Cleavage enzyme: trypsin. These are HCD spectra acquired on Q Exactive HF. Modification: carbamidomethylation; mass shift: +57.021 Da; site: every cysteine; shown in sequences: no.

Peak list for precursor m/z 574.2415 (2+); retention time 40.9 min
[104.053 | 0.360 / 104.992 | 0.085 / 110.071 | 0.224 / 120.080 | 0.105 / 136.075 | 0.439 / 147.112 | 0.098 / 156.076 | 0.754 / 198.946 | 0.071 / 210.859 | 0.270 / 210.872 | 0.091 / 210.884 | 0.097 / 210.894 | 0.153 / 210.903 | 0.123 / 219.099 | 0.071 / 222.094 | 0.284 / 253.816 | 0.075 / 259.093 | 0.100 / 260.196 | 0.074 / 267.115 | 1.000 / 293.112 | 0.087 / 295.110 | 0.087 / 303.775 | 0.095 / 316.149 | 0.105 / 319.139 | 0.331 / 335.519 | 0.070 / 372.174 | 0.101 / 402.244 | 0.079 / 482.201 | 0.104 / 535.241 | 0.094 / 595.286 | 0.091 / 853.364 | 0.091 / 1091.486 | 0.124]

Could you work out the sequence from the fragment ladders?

A precursor at m/z 574.2415 with charge 2+ means a neutral mass of 1146.468 Da.

y series (read from the C-terminus; start 19.018, water plus a proton):
y1 156.076: +137.058 = H
y2 319.139: +163.063 = Y
y3 482.201: +163.062 = Y
y4 595.286: +113.085 = L/I
y6 853.364: +258.078 = possibly E + E
Final y -> MH+: 294.11 = a gap (could be F + M(+15.99), or M + Y, in either order)

Reading, N- to C-terminus: <gap 294.11><gap 258.078>LYYH (unresolved stretches are given as masses). L is written for L/I.

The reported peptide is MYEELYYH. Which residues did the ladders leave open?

294.11: MY, 294.104 by calculation
258.078: EE, 258.085 by calculation
The peptide's calculated mass is 1146.469 Da.

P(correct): 99%
Matched peaks: {"104.053": "immonium M", "110.071": "immonium H", "136.075": "immonium Y", "156.076": "y1", "259.093": "internal-EE", "267.115": "a2", "293.112": "internal-YE", "295.110": "b2", "319.139": "y2", "372.174": "internal-EEL", "482.201": "y3", "535.241": "internal-YEEL", "595.286": "y4", "853.364": "y6"}